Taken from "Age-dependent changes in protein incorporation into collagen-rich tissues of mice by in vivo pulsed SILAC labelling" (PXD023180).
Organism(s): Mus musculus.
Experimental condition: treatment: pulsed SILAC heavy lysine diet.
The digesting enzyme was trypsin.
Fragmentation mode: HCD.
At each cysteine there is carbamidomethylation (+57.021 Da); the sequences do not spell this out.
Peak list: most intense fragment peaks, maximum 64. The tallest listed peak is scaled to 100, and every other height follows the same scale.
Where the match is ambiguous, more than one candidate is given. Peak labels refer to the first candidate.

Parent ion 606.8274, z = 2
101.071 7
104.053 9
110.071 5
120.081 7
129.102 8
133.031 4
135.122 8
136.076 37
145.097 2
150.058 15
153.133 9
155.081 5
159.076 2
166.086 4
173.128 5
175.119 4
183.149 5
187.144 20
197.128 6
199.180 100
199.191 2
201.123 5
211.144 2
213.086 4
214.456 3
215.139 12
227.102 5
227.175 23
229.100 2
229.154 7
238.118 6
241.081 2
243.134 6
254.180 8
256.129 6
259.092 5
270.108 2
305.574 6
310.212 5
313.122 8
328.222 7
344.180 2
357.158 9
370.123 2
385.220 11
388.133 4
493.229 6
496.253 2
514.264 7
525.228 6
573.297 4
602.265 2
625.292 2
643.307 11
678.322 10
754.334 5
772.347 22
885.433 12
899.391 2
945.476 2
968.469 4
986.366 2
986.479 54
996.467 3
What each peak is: imm(M) 104.053, y1-H2O 135.122, y1 153.133, int. IT-CO 187.144, int. IT-H2O 197.128, a2 199.180, int. IT 215.139, b2 227.175, int. EE-H2O 241.081, int. LE 243.134, y2 254.180, int. EE 259.092, b3-H2O 310.212, b3 328.222, int. TLE 344.180, int. EEE-H2O 370.123, y3 385.220, int. EEE 388.133, y4-H2O 496.253, y4 514.264, y5-H2O 625.292, y5 643.307, y6-H2O 754.334, y6 772.347, y7 885.433, y8-H2O 968.469, y8 986.479
Sequences that fit:
1) LITLEEEMTK[Label:13C(6)] (confidence 0.99)
PTMs: a heavy SILAC label on K10
Formula: C46[13C]6H91N11O19S
Matched intensity: 63%
Bonds covered: 8 of 9
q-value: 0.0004
Stretches of unproven order: none